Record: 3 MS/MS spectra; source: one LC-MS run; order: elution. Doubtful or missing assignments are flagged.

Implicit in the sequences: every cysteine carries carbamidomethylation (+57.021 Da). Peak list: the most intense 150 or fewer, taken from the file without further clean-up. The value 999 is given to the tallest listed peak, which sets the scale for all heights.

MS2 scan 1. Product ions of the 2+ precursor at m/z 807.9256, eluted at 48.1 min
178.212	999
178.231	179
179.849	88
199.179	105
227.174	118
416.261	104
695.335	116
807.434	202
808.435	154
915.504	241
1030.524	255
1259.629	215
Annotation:
  416.261 y3
  915.504 y7
  1030.524 y8
  1259.629 y10
  227.174 b2
  199.179 a2
Suggested sequence: LLETQDGAEK(gg)QLR
Certainty: 0.90
Other possibilities: n/a
Elemental formula: C67H115N21O25
Share of listed intensity explained: 37%

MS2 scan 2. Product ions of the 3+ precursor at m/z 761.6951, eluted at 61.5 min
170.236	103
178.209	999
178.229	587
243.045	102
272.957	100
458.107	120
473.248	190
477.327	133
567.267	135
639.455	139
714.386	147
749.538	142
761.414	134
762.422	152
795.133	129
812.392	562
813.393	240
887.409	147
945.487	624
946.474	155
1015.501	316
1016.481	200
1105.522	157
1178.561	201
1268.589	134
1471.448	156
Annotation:
  945.487 y7
  473.248 y7(2+)
  1105.522 y8
  1268.589 y9
  1015.501 b8
  1178.561 b9
Suggested sequence: FVFHQEQVYCPDCAKK(gg)L
Certainty: 0.30
Other possibilities: FVFHQEQVYCPDCAK(gg)KL - 0.30
Same sequence; the site is what is uncertain.

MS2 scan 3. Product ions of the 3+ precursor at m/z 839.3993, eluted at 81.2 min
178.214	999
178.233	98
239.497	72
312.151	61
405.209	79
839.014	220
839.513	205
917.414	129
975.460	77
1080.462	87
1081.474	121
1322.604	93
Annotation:
  405.209 y3
  917.414 y7
  1080.462 y8
  1322.604 y9
Suggested sequence: TM(ox)GVMFTPLTVK(gg)YAYYDTER
Certainty: 0.30
Other possibilities: TMGVM(ox)FTPLTVK(gg)YAYYDTER - 0.30
Same sequence; the site is what is uncertain.

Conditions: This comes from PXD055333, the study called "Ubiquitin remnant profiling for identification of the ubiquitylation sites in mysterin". The sample derives from Homo sapiens. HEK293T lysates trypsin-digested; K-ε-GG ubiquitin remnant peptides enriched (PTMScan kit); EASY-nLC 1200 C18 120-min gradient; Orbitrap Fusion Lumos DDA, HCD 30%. The sample: strain: HEK293T; material: cells; genotype: mysterin RZ finger mutant (H4509A) overexpression; extract: K-ε-GG ubiquitin remnant peptide enrichment. Peptides were generated by digestion with trypsin. Spectra from Orbitrap Fusion Lumos, fragmentation method HCD.